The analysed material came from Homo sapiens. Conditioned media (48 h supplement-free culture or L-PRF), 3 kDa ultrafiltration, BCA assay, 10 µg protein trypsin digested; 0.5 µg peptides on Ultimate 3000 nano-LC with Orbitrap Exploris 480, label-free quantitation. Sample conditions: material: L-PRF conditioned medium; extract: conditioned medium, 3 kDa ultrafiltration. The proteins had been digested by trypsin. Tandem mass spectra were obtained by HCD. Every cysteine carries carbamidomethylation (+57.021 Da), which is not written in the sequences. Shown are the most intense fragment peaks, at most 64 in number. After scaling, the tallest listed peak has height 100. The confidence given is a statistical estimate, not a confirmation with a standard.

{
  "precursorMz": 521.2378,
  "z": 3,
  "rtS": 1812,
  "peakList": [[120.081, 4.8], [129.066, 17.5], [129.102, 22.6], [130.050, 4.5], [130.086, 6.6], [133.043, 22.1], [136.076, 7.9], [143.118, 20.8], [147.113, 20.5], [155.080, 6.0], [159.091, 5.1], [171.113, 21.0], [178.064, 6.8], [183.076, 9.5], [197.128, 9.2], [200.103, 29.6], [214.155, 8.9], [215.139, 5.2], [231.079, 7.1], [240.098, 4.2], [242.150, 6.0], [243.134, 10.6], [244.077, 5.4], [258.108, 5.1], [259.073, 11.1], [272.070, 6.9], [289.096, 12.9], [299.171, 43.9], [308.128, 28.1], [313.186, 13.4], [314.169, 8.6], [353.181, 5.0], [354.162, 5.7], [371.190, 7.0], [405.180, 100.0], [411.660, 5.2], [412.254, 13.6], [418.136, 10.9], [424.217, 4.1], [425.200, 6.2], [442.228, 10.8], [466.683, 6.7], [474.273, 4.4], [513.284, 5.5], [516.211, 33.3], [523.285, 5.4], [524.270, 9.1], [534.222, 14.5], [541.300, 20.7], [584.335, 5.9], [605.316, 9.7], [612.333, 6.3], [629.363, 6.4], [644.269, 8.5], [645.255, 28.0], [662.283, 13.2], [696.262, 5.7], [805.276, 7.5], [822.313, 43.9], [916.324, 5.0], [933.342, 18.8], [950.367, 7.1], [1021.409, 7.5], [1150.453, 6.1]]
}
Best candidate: none found
Measured neutral mass: 1560.692 Da